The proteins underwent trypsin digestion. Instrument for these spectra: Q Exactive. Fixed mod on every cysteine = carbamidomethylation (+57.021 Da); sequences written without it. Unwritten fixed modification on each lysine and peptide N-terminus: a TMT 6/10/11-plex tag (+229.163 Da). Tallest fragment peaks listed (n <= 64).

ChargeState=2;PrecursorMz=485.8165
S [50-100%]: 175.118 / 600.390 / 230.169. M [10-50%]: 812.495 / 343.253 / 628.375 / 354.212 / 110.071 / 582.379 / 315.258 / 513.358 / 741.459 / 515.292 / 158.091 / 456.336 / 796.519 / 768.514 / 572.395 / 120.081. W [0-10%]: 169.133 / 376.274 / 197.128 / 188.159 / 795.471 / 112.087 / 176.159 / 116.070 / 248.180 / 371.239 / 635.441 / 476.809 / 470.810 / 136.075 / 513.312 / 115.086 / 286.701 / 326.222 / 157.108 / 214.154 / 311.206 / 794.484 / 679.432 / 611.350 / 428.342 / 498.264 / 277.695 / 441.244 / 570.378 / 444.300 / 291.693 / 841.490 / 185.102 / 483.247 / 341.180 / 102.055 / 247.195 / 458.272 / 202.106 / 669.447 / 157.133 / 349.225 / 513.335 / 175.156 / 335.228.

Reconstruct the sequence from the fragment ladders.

Precursor at m/z 485.8165 and 2+, hence neutral mass 969.618 Da.

Take water plus a proton (19.018) as the start and read the y series from the C-terminus:
y1 175.118: +156.100 = R
y3 371.239: +196.121 = tentatively P + V, order unknown
y4 458.272: +87.033 = S
y5 515.292: +57.020 = G
y6 628.375: +113.083 = L/I
The whole peptide (MH+) lies 342.25 above the last y ion, matching L/I with the terminal +229.16

For the b series, read from the N-terminus and start from a proton (1.007):
b1 343.253: +342.246 = L/I with the terminal +229.16
b2 456.336: +113.083 = L/I
b3 513.358: +57.022 = G
b4 600.390: +87.032 = S
Spacing between the final b ion and MH+ minus water: 352.23 = an unresolved gap

Result: LLGS[196.121]R, incomplete where a mass is shown. Read L as L or I.

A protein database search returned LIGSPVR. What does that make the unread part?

196.121 Da is PV, whose residues add up to 196.121.
Whole peptide: calculated 969.617 Da, measured 969.618.

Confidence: almost certain, 98%
Matched peaks: Imm-R-NH3 at 112.087, y1-H2O at 157.108, y1-NH3 at 158.091, internal PV-CO at 169.133, y1 at 175.118, internal PV at 197.128, tag ion at 230.169, a1 at 315.258, internal GSPV at 341.180, b1 at 343.253, y3-NH3 at 354.212, y3 at 371.239, a2 at 428.342, y4-NH3 at 441.244, b2 at 456.336, y4 at 458.272, precursor-H2O^2 at 476.809, y5-NH3 at 498.264, b3 at 513.358, y5 at 515.292, a4 at 572.395, b4-H2O at 582.379, b4 at 600.390, y6-NH3 at 611.350, y6 at 628.375, b5-H2O at 679.432